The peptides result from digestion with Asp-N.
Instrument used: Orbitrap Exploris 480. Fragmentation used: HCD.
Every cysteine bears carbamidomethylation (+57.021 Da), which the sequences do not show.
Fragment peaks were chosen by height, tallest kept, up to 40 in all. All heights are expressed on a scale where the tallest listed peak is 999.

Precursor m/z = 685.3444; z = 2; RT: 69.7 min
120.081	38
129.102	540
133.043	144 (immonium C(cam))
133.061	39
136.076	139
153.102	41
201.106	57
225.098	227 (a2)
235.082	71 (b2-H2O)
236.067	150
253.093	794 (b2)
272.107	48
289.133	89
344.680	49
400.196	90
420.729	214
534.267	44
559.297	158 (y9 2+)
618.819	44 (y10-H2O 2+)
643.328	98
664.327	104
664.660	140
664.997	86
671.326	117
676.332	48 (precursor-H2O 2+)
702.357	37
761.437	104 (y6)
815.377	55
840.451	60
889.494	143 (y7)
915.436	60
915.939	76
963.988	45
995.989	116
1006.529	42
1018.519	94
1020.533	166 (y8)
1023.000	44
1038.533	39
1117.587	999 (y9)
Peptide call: DHPMQCILTRV, strong
Modifications: only the fixed ones
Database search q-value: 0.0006
Order not fixed by the main ion series: D1-H2, C6-V11